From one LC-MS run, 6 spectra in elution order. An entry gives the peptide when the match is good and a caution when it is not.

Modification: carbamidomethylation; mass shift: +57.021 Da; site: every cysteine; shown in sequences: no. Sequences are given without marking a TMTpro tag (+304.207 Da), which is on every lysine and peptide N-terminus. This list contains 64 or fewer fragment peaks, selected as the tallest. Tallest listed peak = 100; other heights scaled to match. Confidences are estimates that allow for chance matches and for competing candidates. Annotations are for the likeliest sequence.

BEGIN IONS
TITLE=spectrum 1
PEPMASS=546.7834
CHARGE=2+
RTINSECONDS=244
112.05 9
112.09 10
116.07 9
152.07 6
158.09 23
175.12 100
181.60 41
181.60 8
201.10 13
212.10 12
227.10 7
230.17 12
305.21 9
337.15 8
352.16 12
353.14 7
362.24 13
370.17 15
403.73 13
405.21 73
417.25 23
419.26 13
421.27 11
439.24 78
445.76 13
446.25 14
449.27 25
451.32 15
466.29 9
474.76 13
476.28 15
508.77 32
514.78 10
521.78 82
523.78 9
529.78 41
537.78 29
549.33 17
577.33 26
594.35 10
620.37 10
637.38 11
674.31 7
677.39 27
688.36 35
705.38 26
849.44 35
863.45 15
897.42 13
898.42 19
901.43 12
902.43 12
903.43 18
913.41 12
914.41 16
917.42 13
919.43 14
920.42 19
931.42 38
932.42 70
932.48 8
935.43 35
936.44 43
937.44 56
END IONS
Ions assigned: no ion series assigned
Proposed peptides: unknown

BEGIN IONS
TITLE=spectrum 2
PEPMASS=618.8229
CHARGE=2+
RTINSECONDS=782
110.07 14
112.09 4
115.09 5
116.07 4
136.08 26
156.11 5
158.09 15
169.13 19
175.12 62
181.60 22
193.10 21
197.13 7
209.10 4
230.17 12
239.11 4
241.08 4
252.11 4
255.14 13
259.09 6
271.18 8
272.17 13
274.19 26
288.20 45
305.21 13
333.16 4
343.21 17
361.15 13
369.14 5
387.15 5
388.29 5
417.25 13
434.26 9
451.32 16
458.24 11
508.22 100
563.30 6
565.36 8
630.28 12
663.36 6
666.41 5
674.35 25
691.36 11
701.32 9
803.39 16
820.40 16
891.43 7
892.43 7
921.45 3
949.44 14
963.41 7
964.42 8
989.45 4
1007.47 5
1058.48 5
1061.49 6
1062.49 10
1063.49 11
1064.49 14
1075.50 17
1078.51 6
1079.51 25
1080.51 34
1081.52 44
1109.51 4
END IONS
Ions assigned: [(175.12, "y1 +R"), (288.20, "y2 +L"), (417.25, "y3 +E"), (674.35, "y6 +GAE"), (803.39, "y7 +E"), (434.26, "b1 +E"), (563.30, "b2 +E"), (691.36, "b4 +GA"), (820.40, "b5 +E"), (949.44, "b6 +E"), (158.09, "y1-17"), (271.18, "y2-17"), (663.36, "a4"), (921.45, "a6"), (387.15, "EGAE internal"), (112.09, "immonium R-17"), (305.21, "cleaved tag")]
Proposed peptides: {"EEGAEELR": "85%"}

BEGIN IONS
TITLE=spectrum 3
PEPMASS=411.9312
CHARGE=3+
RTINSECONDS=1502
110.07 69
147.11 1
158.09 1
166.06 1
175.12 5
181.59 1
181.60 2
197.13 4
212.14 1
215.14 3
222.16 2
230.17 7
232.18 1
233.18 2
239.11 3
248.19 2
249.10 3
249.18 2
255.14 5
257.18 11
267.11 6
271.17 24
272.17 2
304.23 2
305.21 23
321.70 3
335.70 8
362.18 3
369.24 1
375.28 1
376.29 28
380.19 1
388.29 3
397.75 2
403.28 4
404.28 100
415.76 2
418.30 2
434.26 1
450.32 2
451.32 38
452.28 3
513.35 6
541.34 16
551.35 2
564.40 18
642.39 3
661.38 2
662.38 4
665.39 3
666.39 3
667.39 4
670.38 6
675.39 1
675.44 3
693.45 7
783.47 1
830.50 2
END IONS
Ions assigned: no ion series assigned
Proposed peptides: none found

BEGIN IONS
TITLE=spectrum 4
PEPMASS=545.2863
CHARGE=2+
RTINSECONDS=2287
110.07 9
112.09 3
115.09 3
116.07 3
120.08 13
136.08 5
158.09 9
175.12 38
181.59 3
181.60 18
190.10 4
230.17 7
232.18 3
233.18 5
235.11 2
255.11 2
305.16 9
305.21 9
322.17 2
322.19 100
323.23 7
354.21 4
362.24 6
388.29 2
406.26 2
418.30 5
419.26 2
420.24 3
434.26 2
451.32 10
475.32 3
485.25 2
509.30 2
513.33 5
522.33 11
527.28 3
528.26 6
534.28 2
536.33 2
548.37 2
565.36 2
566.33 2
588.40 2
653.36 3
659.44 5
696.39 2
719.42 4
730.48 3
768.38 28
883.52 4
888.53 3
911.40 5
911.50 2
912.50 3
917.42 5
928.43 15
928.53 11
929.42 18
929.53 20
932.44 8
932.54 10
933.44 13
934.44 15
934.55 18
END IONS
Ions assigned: [(175.12, "y1 +R"), (322.19, "y2 +F"), (362.24, "b1 +G"), (509.30, "b2 +F"), (566.33, "b3 +G"), (653.36, "b4 +S"), (768.38, "b5 +D"), (158.09, "y1-17"), (305.16, "y2-17"), (112.09, "immonium R-17"), (120.08, "immonium F"), (305.21, "cleaved tag")]
Proposed peptides: {"GFGSDFR": "75%"}

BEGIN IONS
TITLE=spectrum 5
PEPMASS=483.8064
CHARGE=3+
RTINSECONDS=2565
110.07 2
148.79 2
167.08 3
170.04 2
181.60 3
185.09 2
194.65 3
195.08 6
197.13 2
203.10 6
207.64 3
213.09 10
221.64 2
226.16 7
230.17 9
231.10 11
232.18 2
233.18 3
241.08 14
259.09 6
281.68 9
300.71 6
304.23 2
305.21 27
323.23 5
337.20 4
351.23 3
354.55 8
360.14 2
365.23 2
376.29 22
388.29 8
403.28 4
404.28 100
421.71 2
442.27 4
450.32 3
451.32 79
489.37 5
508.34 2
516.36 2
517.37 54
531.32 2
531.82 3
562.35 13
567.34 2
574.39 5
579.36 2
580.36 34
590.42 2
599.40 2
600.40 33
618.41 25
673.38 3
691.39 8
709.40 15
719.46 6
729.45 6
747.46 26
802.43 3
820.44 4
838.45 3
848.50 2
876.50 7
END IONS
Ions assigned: no ion series assigned
Proposed peptides: no peptide assigned

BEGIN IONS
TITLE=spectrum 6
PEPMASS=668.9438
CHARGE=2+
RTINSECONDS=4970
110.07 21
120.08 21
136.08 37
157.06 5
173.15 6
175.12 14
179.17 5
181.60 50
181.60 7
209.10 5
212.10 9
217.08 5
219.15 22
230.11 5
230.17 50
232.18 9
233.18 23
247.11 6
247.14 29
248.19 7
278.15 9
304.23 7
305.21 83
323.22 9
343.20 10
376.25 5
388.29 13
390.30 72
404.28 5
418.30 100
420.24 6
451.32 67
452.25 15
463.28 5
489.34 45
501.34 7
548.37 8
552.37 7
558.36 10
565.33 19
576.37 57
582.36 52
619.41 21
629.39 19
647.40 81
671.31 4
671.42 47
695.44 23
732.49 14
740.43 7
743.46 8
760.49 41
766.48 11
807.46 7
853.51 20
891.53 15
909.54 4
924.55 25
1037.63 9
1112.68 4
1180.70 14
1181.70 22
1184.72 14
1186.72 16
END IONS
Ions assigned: no ion series assigned
Proposed peptides: not identified

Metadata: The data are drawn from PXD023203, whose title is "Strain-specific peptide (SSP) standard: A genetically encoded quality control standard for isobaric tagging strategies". The sample was sourced from Mus musculus. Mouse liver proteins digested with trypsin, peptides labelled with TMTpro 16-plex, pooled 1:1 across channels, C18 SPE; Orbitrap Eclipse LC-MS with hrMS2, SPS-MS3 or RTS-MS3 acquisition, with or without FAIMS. The sample: material: liver; mixed channels: liver from 8 mouse strains (129S1/SvImJ, A/J, C57BL/6J, CAST/EiJ, NOD/ShiLtJ, NZO/HlLtJ, PWK/PhJ, WSB/EiJ). Peptides were generated by digestion with trypsin. MS instrument: Orbitrap Eclipse | fragmentation: HCD.